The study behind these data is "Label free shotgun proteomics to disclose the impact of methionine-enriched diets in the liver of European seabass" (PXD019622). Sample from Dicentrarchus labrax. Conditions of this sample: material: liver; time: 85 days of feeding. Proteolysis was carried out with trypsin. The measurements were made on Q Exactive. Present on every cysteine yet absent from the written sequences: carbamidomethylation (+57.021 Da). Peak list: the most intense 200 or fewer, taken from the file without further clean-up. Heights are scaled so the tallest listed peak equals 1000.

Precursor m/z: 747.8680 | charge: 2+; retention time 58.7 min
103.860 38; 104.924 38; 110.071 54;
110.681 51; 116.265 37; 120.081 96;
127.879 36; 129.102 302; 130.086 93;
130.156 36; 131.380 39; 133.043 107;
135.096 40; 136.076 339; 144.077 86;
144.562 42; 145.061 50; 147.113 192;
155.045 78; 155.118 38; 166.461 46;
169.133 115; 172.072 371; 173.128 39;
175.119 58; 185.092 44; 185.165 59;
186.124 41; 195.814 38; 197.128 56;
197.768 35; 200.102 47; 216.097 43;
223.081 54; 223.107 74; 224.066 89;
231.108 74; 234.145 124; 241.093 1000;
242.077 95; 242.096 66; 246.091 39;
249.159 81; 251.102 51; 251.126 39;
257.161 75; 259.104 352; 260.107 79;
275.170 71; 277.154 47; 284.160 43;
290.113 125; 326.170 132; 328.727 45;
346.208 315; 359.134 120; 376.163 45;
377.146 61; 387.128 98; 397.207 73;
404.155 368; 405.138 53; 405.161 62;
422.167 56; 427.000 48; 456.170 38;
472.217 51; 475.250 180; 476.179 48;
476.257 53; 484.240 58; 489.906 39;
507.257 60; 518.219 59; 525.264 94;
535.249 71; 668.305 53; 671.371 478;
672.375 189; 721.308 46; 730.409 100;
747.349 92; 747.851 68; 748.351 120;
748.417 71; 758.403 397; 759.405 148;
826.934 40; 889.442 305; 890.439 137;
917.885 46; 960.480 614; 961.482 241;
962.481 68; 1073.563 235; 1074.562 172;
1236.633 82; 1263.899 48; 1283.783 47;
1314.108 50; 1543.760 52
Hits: {"NGSYIAMSPVEAQK": 0.99}
Elemental formula: C64H103N17O22S | Theoretical neutral mass: 1493.7184 Da | Intensity explained: 74% | Cleavages seen: 11 of 13 | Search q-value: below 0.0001 | Taxon: Dicentrarchus labrax
Peak annotations:
- y1 +K, 147.113
- y2 +Q, 275.170
- y3 +A, 346.208
- y4 +E, 475.250
- y6 +PV, 671.371
- y7 +S, 758.403
- y8 +M, 889.442
- y9 +A, 960.480
- y10 +I, 1073.563
- y11 +Y, 1236.633
- b2 +NG, 172.072
- b3 +S, 259.104
- b4 +Y, 422.167
- b5 +I, 535.249
- y1-H2O, 129.102
- y1-NH3, 130.086
- y2-H2O, 257.161
- b2-NH3, 155.045
- b3-H2O, 241.093
- b3-NH3, 242.077
- b4-H2O, 404.155
- b4-NH3, 405.138
- b5-NH3, 518.219
- a2, 144.077
- a3, 231.108
- a5, 507.257
- int GS, 145.061
- int PV-CO, 169.133
- int SP, 185.092
- int PV, 197.128
- int AQ, 200.102
- int SY-CO, 223.107
- int YI-CO, 249.159
- int SY, 251.102
- int YI, 277.154
- int SPV, 284.160
- int PVE, 326.170
- int PVEA, 397.207
- int PVEAQ, 525.264
- immonium Y, 136.076
- b3-H2O 13C, 242.096
- b3 13C, 260.107
- b4-H2O 13C, 405.161
- y4 13C, 476.257
- y6 13C, 672.375
- y7 13C, 759.405
- y8 13C, 890.439
- y9 13C, 961.482
- y9 13C2, 962.481
- y10 13C, 1074.562